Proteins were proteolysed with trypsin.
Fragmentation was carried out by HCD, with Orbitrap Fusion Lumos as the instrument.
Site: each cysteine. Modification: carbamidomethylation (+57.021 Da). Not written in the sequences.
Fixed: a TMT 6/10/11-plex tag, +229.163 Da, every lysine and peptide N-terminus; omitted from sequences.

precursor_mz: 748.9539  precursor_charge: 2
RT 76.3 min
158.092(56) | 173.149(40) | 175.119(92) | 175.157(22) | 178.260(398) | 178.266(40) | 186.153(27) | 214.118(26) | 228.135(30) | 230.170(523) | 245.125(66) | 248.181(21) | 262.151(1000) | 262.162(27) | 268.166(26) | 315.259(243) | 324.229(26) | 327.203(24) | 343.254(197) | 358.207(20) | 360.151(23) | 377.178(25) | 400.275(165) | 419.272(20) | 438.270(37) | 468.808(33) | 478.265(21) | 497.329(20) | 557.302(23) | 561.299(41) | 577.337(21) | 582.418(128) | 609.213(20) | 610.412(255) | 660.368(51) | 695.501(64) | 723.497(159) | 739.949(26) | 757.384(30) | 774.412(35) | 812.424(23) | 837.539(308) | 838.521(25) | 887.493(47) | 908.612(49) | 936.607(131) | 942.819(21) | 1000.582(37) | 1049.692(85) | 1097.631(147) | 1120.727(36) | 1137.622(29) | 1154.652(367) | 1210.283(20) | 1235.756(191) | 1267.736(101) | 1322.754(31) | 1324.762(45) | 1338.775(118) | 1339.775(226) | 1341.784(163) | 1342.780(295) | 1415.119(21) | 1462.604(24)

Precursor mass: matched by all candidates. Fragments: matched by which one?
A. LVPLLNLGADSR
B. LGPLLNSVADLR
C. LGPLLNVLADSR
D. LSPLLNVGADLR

C, sequence LGPLLNVLADSR. Counting the matched b and y ions gives 8 for A, 13 for B, 20 for C and 3 for D.

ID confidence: confident
Fragment ions:
y1-NH3+ 158.092
y1+ 175.119
int(NV) 214.118
int(LN) 228.135
intact tag 230.170
y2-NH3+ 245.125
y2+ 262.151
int(GPL) 268.166
a1+ 315.259
int(PLL) 324.229
int(LNV) 327.203
b1+ 343.254
y3-NH3+ 360.151
y3+ 377.178
b2+ 400.275
int(PLLN) 438.270
b3+ 497.329
y5+ 561.299
a4+ 582.418
b4+ 610.412
y6+ 660.368
a5+ 695.501
b5+ 723.497
prec-H2O++ 739.949
y7-NH3+ 757.384
y7+ 774.412
b6+ 837.539
y8+ 887.493
a7+ 908.612
b7+ 936.607
y9+ 1000.582
b8+ 1049.692
y10+ 1097.631
b9+ 1120.727
y11-NH3+ 1137.622
y11+ 1154.652
b10+ 1235.756